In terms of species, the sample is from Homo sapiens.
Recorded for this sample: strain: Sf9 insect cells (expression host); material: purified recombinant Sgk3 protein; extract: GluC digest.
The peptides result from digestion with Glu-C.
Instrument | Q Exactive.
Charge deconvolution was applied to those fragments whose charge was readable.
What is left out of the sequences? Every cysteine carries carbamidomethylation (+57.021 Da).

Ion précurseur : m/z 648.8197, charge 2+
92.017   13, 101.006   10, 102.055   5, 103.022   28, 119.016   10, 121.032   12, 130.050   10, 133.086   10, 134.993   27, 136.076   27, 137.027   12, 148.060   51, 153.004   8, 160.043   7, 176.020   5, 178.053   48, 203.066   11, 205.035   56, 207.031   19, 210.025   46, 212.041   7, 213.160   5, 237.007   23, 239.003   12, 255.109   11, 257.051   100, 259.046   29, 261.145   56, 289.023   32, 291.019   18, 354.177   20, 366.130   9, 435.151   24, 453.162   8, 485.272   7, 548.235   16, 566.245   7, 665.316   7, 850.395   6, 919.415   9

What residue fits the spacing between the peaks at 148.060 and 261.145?
Subtraction gives 113.085, which matches the residue mass of leucine or isoleucine (L/I) (113.084).

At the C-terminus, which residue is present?
E, glutamate.

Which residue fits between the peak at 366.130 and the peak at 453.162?
Gap 87.032: serine (S), residue mass 87.032.

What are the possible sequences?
{"SDYSIVNASVLE": 0.99}

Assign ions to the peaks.
102.055 immonium E
130.050 y1-H2O
136.076 immonium Y
148.060 y1
203.066 b2
261.145 y2
366.130 b3
435.151 b4-H2O
453.162 b4
548.235 b5-H2O
566.245 b5
665.316 b6
850.395 b8
919.415 b9-H2O

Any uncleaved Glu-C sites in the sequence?
None were missed.